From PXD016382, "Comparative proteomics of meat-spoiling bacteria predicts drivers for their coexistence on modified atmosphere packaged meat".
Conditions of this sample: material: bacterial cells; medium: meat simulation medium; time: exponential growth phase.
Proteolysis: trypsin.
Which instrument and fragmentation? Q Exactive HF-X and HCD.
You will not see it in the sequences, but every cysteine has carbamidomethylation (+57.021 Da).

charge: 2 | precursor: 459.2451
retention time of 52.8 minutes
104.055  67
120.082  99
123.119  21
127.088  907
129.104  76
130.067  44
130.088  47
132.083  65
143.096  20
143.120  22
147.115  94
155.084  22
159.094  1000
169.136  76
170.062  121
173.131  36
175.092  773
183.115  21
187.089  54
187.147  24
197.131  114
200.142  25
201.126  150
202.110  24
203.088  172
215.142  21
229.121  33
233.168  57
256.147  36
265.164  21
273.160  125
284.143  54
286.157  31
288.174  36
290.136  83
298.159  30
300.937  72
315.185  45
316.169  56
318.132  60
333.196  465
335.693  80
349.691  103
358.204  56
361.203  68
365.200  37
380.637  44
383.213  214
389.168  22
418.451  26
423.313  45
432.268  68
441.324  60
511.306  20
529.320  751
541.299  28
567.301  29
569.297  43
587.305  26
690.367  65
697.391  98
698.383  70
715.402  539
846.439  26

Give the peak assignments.
104.055 M immonium; 129.104 y1-H2O+; 130.088 y1-NH3+; 147.115 y1+; 159.094 W immonium; 169.136 int(PV-CO); 175.092 a2+; 197.131 int(PV); 203.088 b2+; 256.147 int(WP-CO); 265.164 y4++; 284.143 int(WP); 286.157 int(VW); 290.136 int(MW-CO); 315.185 y2-H2O+; 316.169 y2-NH3+; 318.132 int(MW); 333.196 y2+; 349.691 y5-NH3++; 358.204 y5++; 383.213 int(WPV); 389.168 b3+; 432.268 y3+; 511.306 y4-H2O+; 529.320 y4+; 569.297 int(WPVW); 715.402 y5+; 846.439 y6+

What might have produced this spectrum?
AMWPVWK, confident, 99%

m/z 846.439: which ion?
The ion y6+ gives the peak at m/z 846.439; it corresponds to the last 6 residues (MWPVWK), charge 1+.

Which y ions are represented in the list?
y1, y2, y3, y4, y5 and y6.